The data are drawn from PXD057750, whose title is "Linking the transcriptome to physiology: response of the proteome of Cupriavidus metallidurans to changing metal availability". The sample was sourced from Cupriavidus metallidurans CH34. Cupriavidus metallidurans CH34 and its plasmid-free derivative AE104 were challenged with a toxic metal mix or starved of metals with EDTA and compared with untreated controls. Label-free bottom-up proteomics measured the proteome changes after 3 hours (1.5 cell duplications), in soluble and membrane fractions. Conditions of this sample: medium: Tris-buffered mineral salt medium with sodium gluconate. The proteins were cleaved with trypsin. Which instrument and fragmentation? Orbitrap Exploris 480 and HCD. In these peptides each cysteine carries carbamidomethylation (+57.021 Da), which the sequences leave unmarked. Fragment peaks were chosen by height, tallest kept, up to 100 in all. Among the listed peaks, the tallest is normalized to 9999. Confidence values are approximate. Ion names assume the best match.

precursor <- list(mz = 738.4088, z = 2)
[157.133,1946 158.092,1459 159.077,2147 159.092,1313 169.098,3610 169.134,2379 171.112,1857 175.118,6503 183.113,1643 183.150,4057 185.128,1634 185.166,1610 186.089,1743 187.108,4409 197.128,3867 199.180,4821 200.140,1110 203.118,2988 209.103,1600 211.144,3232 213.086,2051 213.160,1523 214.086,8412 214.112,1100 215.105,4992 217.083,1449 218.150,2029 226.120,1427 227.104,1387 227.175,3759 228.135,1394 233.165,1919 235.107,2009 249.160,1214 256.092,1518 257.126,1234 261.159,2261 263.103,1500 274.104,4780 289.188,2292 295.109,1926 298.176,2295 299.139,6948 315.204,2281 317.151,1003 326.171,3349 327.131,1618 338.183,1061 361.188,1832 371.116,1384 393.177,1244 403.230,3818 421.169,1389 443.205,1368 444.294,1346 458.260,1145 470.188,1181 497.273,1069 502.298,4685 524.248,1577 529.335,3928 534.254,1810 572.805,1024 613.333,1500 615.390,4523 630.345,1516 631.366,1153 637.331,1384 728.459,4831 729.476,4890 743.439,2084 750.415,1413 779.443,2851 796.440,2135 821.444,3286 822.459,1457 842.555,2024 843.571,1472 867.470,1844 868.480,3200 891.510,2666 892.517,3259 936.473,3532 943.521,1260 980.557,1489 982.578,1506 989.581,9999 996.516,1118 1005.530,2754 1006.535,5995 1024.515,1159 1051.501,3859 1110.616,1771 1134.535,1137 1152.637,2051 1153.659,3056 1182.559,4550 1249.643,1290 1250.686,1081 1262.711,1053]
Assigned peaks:
187.108: a2
200.140: y2-H2O
215.105: b2
218.150: y2
289.188: y3
403.230: y4
470.188: b5-H2O
502.298: y5
615.390: y6
631.366: y12(2+)
728.459: y7
Best match: VDTGDFIIIVNAAK
Confidence: 0.90
Modifications: none
Molecular formula: C67H110N16O21
Theoretical neutral mass: 1474.8031 Da
Error: -0.1 ppm
Share of listed intensity explained: 14%
Backbone bonds with an ion: 7 of 13
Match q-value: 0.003
Stretches of unproven order: V1-D2, T3-I7, A13-K14